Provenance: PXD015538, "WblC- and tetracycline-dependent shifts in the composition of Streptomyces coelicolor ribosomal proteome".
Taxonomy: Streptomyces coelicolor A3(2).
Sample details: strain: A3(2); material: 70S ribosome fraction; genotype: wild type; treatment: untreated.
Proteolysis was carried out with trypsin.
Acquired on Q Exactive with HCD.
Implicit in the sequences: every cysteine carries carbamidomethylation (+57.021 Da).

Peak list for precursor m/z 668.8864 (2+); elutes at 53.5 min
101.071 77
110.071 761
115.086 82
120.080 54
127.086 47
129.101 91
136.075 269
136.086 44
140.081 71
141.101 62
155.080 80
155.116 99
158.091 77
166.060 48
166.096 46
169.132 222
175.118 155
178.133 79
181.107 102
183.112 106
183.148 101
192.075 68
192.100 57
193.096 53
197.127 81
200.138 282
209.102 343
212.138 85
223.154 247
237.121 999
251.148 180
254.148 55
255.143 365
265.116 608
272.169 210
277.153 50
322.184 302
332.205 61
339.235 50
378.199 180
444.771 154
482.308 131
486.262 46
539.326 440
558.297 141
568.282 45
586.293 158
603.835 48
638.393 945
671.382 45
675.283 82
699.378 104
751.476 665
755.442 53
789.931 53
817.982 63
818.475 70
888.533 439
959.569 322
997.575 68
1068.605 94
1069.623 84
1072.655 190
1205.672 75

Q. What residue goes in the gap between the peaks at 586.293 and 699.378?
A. Measured gap 113.085 versus residue mass 113.084: a match to leucine or isoleucine (L/I).

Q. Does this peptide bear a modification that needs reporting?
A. No modifications to list.

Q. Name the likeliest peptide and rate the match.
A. TYLAHIVGPIPR, high

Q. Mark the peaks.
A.
mz,ion
110.071,Imm-H
127.086,GP-CO internal
136.075,Imm-Y
155.080,GP internal
158.091,y_1-NH3
175.118,y_1
181.107,AH-CO internal
209.102,AH internal
223.154,HI-CO internal
237.121,a_2
251.148,HI internal
254.148,VGP internal
255.143,y_2-NH3
265.116,b_2
272.169,y_2
277.153,YL internal
322.184,LAH internal
378.199,b_3
444.771,y_8^2
482.308,y_4
539.326,y_5
558.297,a_5
568.282,b_5-H2O
586.293,b_5
638.393,y_6
671.382,a_6
699.378,b_6
751.476,y_7
888.533,y_8
959.569,y_9
1072.655,y_10
Another precursor seems to contribute: NIPVGTTIHAIELRPGGGAK (3+, m/z 667.71): y_6 486.262, y_8 755.442, y_10 997.575, y_11 1068.605, y_12 1205.672